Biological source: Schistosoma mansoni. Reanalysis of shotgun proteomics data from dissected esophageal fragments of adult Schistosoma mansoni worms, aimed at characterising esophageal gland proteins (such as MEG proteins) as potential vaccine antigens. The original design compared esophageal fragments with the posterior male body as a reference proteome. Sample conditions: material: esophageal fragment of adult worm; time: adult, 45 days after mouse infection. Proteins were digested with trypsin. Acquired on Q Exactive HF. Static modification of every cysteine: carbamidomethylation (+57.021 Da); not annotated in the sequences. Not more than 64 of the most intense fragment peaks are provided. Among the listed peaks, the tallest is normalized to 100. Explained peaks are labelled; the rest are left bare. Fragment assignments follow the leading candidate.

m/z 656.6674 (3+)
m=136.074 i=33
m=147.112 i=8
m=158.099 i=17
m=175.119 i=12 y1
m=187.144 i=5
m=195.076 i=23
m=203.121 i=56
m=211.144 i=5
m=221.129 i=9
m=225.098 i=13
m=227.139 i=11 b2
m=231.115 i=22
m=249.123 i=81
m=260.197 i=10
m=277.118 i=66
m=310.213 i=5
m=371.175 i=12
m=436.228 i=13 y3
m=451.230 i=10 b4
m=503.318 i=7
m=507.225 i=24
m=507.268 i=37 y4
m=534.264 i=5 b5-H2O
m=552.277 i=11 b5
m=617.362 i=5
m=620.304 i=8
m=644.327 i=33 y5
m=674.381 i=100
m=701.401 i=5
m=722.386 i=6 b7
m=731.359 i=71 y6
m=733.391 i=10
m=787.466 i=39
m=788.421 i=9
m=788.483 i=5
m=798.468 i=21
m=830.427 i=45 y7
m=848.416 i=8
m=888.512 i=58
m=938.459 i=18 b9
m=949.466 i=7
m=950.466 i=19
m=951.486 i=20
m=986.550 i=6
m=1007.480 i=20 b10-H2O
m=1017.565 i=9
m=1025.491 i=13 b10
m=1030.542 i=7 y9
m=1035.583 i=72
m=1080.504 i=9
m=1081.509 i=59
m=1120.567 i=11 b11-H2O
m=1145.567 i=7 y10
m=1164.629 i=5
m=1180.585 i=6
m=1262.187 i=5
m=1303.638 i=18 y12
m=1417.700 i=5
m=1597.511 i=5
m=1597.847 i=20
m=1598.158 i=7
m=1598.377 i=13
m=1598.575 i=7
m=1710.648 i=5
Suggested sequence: (ac)-AISHTLGTDSLVSHAFNR, probability 0.99
Modified residues: acetylation on the N-terminus; Theoretical neutral mass: 1966.9861 Da; Precursor error: -2.9 ppm; Intensity explained: 27%; Bond coverage: 14 of 17; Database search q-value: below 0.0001; Source protein: Actin-related protein 2/3 complex subunit (A0A5K4F1Q8); Taxon: Schistosoma mansoni; Order taken from the database: A1-I2, S3-H4, F16-N17
Looks chimeric with: FEFTIGNGSVIK (2+, m/z 656.35): y1 (147.112) | y2 (260.197) | b2 (277.118) | y5 (503.318) | y6 (617.362) | y7 (674.381) | y8 (787.466) | y9 (888.512) | y10 (1035.583) | y11 (1164.629)